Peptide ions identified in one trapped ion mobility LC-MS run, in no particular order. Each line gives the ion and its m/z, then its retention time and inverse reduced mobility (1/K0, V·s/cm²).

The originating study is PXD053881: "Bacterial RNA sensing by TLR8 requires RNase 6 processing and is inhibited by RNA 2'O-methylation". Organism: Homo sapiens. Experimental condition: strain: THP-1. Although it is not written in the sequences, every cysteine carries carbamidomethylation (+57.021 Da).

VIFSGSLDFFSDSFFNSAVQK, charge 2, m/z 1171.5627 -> 1/K0 1.278, RT 95.0 min
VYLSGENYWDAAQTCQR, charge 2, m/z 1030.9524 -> 1/K0 1.137, RT 59.7 min
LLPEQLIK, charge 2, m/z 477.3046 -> 1/K0 0.836, RT 53.2 min
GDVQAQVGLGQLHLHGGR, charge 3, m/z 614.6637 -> 1/K0 0.859, RT 40.8 min
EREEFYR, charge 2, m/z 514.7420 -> 1/K0 0.845, RT 9.3 min
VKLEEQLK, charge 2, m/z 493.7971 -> 1/K0 0.854, RT 13.7 min
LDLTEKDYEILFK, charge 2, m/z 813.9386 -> 1/K0 1.095, RT 74.1 min
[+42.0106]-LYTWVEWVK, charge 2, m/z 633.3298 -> 1/K0 0.931, RT 89.7 min
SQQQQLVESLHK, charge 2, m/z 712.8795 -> 1/K0 0.993, RT 22.6 min
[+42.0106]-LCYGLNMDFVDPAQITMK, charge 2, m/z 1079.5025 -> 1/K0 1.204, RT 91.2 min
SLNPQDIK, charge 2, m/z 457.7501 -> 1/K0 0.813, RT 9.9 min
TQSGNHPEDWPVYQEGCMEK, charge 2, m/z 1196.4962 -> 1/K0 1.229, RT 41.3 min
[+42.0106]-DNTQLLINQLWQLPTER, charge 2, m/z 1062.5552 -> 1/K0 1.212, RT 93.0 min
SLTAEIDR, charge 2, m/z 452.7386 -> 1/K0 0.809, RT 22.0 min
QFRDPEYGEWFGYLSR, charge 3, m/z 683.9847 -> 1/K0 0.865, RT 76.1 min
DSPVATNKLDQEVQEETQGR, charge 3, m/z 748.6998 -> 1/K0 0.912, RT 47.8 min
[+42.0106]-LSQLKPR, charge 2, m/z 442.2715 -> 1/K0 0.782, RT 6.7 min
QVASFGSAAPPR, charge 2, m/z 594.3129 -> 1/K0 0.916, RT 24.9 min
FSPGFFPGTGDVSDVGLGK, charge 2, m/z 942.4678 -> 1/K0 1.127, RT 77.8 min
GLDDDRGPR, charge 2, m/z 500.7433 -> 1/K0 0.846, RT 6.8 min
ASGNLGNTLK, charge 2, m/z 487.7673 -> 1/K0 0.816, RT 23.1 min